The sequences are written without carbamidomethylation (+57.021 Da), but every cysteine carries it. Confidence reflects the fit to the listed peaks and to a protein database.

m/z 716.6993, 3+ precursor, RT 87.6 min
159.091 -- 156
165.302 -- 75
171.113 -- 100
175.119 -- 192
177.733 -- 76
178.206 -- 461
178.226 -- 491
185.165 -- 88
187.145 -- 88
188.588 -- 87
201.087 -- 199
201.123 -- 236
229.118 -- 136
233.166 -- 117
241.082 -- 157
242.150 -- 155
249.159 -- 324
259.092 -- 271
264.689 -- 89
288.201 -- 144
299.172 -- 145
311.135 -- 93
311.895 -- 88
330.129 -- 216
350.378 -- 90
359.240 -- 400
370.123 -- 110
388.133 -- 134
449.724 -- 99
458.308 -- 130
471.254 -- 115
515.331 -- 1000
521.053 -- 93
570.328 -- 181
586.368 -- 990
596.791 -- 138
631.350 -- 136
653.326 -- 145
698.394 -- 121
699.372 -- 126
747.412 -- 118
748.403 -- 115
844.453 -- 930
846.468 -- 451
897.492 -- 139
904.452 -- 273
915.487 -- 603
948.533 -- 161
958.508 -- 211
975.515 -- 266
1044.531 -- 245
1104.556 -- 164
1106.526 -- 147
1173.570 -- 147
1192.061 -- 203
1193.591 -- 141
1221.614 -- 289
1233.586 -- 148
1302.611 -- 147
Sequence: YLK(gg)DLVEEEAEEAGVALR
Probability correct: 99%
Modified residues: a diglycine remnant of ubiquitin on K3
Molecular formula: C93H150N24O34
Theoretical neutral mass: 2147.0746 Da
Mass error: +0.7 ppm
Share of listed intensity explained: 64%
Backbone bonds with an ion: 12 of 17
Measured neutral mass: 2147.076 Da
Residues the ladder does not order: Y1-L5
Labelled peaks: 171.113 internal VA | 175.119 y1 | 201.087 internal EA | 201.123 internal DL-28 | 229.118 internal DL | 241.082 internal EE-18 | 249.159 a2 | 259.092 internal EE | 288.201 y2 | 299.172 internal AGVA | 330.129 internal EEA | 359.240 y3 | 370.123 internal EEE-18 | 388.133 internal EEE | 458.308 y4 | 471.254 internal LK(gg)D | 515.331 y5 | 570.328 internal K(gg)DLV | 586.368 y6 | 747.412 b5 | 844.453 y8 | 846.468 b6 | 915.487 y9 | 975.515 b7 | 1044.531 y10 | 1104.556 b8 | 1173.570 y11 | 1233.586 b9 | 1302.611 y12

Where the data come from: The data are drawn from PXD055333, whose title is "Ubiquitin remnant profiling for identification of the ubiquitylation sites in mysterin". Sampled organism(s): Homo sapiens. Sample conditions: strain: HEK293T; material: cells; genotype: mysterin RING finger mutant (H4014N) overexpression; extract: K-ε-GG ubiquitin remnant peptide enrichment. Digest: trypsin. Fragmentation: HCD; instrument: Orbitrap Fusion Lumos.